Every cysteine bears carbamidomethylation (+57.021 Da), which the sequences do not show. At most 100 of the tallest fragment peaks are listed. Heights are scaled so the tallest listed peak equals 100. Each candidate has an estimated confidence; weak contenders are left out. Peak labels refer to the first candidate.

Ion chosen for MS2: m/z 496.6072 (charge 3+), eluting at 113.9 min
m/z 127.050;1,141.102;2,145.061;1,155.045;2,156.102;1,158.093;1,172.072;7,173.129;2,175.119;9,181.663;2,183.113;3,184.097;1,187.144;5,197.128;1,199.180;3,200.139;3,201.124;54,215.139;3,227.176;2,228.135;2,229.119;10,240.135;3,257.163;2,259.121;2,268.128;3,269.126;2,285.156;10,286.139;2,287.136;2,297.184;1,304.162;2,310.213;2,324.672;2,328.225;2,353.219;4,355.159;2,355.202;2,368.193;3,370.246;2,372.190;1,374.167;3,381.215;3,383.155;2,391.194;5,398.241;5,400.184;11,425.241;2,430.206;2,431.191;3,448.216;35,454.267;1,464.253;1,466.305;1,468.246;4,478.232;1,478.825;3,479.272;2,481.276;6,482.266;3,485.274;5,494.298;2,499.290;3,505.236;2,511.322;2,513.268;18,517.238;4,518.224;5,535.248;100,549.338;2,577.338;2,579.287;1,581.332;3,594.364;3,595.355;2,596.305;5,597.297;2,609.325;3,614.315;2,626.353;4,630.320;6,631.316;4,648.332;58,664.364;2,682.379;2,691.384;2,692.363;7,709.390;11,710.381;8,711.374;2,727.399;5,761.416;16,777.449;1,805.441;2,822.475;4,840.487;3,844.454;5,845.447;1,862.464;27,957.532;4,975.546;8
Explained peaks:
- 175.12: y1 +R
- 304.16: y2 +E
- 391.19: y3 +S
- 448.22: y4 +G
- 535.25: y5 +S
- 268.13: y5^2
- 648.33: y6 +L
- 324.67: y6^2
- 761.42: y7 +I
- 381.22: y7^2
- 862.46: y8 +T
- 975.55: y9 +L
- 229.12: b2 +DL
- 286.14: b3 +G
- 400.18: b4 +N
- 513.27: b5 +I
- 626.35: b6 +L
- 727.40: b7 +T
- 840.49: b8 +I
- 158.09: y1-NH3
- 287.14: y2-NH3
- 374.17: y3-NH3
- 430.21: y4-H2O
- 431.19: y4-NH3
- 517.24: y5-H2O
- 518.22: y5-NH3
- 259.12: y5-H2O^2
- 630.32: y6-H2O
- 844.45: y8-H2O
- 957.53: y9-H2O
- 479.27: y9-H2O^2
- 383.16: b4-NH3
- 609.33: b6-NH3
- 709.39: b7-H2O
- 822.48: b8-H2O
- 201.12: a2
- 372.19: a4
- 485.27: a5
- 127.05: internal-SG-H2O
- 145.06: internal-SG
- 172.07: internal-GN
- 187.14: internal-LT-CO
- 197.13: internal-LT-H2O
- 199.18: internal-IL-CO
- 200.14: internal-NI-CO
- 215.14: internal-LT
- 227.18: internal-IL
- 228.14: internal-NI
- 285.16: internal-LGN
- 310.21: internal-ILT-H2O
- 328.23: internal-ILT
- 398.24: internal-LGNI
First choice: DLGNILTILSGSER (confidence 0.99)
Precursor error: +0.4 ppm
Matched intensity: 80%
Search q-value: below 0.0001
Source protein: Long-chain-fatty-acid--AMP ligase FadD28 (fadD28, P9WQ59)
Organism: Mycobacterium tuberculosis

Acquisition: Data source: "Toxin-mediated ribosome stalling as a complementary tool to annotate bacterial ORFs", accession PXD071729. Organism(s): Mycobacterium tuberculosis H37Rv. Cultures induced with anhydrotetracycline 36 h, labelled with azidohomoalanine 12 h; newly synthesized proteins captured on alkyne click-chemistry resin, on-column trypsin digestion; label-free LC-MS/MS on Orbitrap Eclipse. Digestion protease: trypsin. For these measurements the instrument was Orbitrap Eclipse.